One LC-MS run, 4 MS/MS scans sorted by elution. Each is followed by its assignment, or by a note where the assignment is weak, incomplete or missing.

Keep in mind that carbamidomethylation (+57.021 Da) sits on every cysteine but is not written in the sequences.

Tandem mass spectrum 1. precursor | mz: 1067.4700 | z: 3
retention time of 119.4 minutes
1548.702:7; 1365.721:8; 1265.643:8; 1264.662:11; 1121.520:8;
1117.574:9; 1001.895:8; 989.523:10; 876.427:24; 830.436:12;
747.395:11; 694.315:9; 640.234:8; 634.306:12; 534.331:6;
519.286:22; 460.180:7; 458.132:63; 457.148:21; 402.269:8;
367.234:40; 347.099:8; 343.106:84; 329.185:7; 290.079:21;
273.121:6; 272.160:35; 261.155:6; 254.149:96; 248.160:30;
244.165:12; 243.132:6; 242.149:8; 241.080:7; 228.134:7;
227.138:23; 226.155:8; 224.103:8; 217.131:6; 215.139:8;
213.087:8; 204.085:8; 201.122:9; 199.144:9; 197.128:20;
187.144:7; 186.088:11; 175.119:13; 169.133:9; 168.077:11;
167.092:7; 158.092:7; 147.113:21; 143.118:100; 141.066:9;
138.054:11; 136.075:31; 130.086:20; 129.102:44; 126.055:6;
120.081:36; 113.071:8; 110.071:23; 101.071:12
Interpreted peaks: 147.113: y1 +K | 248.160: y2 +T | 519.286: y4 +RD | 634.306: y5 +D | 747.395: y6 +I | 876.427: y7 +E | 989.523: y8 +L | 1117.574: y9 +Q | 1264.662: y10 +F | 1365.721: y11 +T | 129.102: y1-18 | 130.086: y1-17 | 343.106: b3-17 | 457.148: b4-18 | 458.132: b4-17 | 254.149: internal LSA-18 | 272.160: internal LSA | 101.071: Q immonium | 120.081: F immonium
Possible peptides: {"[Carbamyl]-QGMDLSANQDEETDQETFQLEIDRDTK with an M+1 precursor": "80%"}

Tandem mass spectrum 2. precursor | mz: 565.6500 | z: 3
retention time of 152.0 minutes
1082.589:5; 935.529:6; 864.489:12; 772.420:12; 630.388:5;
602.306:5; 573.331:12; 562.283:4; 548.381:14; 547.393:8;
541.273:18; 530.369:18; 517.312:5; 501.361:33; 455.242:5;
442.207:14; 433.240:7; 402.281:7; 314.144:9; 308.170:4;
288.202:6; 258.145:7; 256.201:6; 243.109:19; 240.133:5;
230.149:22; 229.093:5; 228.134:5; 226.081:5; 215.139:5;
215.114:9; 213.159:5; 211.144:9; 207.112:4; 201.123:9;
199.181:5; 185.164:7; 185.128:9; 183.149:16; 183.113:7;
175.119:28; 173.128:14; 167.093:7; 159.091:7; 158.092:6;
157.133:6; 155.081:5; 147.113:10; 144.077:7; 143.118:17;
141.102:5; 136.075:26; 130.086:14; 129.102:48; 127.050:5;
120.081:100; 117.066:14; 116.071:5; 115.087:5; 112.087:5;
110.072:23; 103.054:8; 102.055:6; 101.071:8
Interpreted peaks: 175.119: y1 +R | 402.281: y3 +KV | 517.312: y4 +D | 630.388: y5 +I | 864.489: y7 +SF | 935.529: y8 +A | 1082.589: y9 +F | 158.092: y1-17 | 115.087: a1 | 112.087: R-17 immonium | 120.081: F immonium
Possible peptides: {"[Carbamyl]-VLNDKFASFIDKVR": "90%"}

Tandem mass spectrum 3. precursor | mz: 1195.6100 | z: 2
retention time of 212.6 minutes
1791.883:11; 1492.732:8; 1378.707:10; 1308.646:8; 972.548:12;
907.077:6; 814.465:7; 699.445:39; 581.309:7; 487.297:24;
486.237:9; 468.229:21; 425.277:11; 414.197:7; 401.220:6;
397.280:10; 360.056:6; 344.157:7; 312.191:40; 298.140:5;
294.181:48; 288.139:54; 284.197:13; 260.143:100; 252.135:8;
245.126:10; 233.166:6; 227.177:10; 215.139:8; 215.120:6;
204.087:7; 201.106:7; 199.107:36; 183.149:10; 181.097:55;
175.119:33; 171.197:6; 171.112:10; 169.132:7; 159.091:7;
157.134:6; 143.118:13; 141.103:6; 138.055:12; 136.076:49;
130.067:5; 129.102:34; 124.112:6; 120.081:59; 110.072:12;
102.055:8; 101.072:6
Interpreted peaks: 175.119: y1 +R | 487.297: y4 +AQL | 699.445: y6 +LV | 814.465: y7 +D | 972.548: y9 +SA | 1378.707: y13 | 1492.732: y14 +N | 1791.883: y17 +IAD | 288.139: b2 +[Carbamyl]-ML | 486.237: b4 +PT | 468.229: b4-18 | 581.309: b5-18 | 260.143: a2 | 143.118: internal VA-28 | 171.112: internal VA | 181.097: internal PT-18 | 199.107: internal PT | 215.139: internal TI | 227.177: internal II | 284.197: internal LVA | 294.181: internal LPT-18 | 312.191: internal LPT | 414.197: internal IADN | 425.277: internal LPTI | 101.072: Q immonium | 136.076: Y immonium
Possible peptides: {"[Carbamyl]-MLPTIIADNAGYDSADLVAQLR": "90%"}

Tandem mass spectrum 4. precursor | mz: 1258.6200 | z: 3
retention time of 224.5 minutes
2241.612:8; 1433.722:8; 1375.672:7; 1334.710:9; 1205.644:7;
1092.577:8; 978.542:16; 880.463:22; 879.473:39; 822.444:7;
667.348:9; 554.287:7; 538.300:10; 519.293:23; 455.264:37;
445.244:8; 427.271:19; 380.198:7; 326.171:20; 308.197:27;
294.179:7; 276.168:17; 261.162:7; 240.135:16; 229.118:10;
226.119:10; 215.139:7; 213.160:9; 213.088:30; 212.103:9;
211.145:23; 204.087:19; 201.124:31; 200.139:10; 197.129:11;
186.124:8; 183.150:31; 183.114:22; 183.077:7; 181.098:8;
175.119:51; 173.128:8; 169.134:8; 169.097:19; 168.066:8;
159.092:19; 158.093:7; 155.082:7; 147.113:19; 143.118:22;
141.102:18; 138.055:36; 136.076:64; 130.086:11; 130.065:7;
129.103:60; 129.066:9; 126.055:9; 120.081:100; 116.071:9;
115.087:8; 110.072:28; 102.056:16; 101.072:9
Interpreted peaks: 175.119: y1 +R | 276.168: y2 +T | 538.300: y4 +YV | 822.444: y7 +GQV | 879.473: y8 +G | 978.542: y9 +V | 1092.577: y10 +N | 1334.710: y12 +EL | 158.093: y1-17 | 143.118: a2 | 308.197: internal PPL | 326.171: internal PDI | 455.264: internal PPLF | 554.287: internal PDIVE | 667.348: internal PPLFPD | 101.072: Q immonium | 102.056: E immonium | 120.081: F immonium | 136.076: Y immonium
Possible peptides: {"GLPNGGGGGGGSGSSSSSAEPPLFPDIVELNVGGQVYVTR with an M+1 precursor": "50%", "GLPN[Deamidated]GGGGGGGSGSSSSSAEPPLFPDIVELNVGGQVYVTR": "5%"}
The 1 Da shift has two readings: isotope or deamidation.

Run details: The sample originates from Homo sapiens. Experimental condition: strain: HUVEC (primary human umbilical vein endothelial cells); material: endothelial cells; extract: cytoplasmic protein fraction; treatment: untreated control; method: Q Exactive, data-dependent acquisition, label-free. The proteins underwent trypsin digestion. The fragments were produced by HCD.